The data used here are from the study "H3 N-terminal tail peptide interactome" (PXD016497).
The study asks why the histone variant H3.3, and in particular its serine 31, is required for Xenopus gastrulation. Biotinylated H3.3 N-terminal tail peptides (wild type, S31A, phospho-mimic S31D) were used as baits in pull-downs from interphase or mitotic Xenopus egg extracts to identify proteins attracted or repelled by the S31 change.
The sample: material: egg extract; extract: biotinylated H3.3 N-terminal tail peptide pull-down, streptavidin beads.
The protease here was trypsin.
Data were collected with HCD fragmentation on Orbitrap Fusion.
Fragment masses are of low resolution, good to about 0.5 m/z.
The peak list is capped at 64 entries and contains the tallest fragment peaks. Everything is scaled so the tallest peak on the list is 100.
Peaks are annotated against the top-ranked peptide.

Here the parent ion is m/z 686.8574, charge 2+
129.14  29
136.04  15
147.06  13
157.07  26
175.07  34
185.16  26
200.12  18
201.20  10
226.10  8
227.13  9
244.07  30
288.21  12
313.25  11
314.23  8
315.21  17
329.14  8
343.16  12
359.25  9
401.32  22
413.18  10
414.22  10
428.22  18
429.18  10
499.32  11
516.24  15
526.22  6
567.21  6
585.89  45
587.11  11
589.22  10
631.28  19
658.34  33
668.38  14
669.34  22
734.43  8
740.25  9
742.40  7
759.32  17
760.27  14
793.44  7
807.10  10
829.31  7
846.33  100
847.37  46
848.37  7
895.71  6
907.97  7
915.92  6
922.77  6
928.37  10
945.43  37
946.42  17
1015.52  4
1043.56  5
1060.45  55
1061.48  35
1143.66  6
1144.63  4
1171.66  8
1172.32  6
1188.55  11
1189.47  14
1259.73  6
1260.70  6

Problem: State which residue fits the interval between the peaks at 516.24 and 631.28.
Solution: Gap 115.04: aspartate (D), residue mass 115.03.

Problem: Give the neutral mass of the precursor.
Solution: Using (m/z − 1.00728) × 2, the mass is 1371.700 Da.

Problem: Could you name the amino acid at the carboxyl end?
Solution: Arginine (R)

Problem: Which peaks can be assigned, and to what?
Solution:
* 157.07 = a2 or y1-H2O
* 175.07 = y1
* 185.16 = b2
* 288.21 = y2
* 313.25 = b3
* 401.32 = y3
* 428.22 = b4
* 499.32 = a5 or y4-NH3
* 516.24 = y4
* 585.89 = y10-H2O²⁺
* 631.28 = y5
* 759.32 = y6
* 846.33 = y7
* 847.37 = y7+i
* 928.37 = y8-NH3
* 945.43 = y8
* 946.42 = y8+i
* 1043.56 = y9-NH3
* 1060.45 = y9
* 1061.48 = y9+i
* 1188.55 = y10
* 1259.73 = y11
* 1260.70 = y11+i

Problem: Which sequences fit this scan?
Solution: LAQDVSQDDIIR
ID confidence: 0.99

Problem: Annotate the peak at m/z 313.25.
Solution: The ion b3 accounts for m/z 313.25: the first 3 residues (LAQ), charge 1+.

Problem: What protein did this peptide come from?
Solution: Vacuolar-sorting protein SNF8 (snf8.S, A9JS29), residues 135 to 146 (other genes whose proteins hold it: 1).

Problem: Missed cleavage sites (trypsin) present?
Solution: No missed cleavages.

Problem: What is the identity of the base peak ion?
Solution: The ion y7 gives the peak at m/z 846.33; it corresponds to the last 7 residues (SQDDIIR), charge 1+.